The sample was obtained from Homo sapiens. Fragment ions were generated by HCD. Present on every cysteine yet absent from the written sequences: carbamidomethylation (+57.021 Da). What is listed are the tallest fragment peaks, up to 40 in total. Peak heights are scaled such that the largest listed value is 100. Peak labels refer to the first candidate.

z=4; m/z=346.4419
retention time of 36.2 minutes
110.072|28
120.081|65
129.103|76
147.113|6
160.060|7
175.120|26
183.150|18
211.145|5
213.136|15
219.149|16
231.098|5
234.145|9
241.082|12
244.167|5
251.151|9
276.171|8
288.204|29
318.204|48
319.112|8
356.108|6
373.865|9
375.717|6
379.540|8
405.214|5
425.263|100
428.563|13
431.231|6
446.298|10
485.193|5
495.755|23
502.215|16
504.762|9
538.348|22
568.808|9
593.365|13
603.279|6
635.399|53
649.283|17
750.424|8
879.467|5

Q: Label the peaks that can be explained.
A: 175.120: y1; 288.204: y2; 425.263: y3; 213.136: y3^2+; 538.348: y4; 635.399: y5; 318.204: y5^2+; 750.424: y6; 375.717: y6^2+; 879.467: y7; 504.762: y8^2+; 568.808: y9^2+; 379.540: y9^3+; 428.563: y10^3+; 431.231: y7-H2O^2+; 495.755: y8-H2O^2+; 219.149: a2; 183.150: internal PI-CO; 211.145: internal PI; 251.151: internal IH; 276.171: internal FK; 405.214: internal FKE; 502.215: internal KEED; 110.072: H immonium; 120.081: F immonium

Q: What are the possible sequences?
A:
1. VFKEEDPIHLR, probability 0.99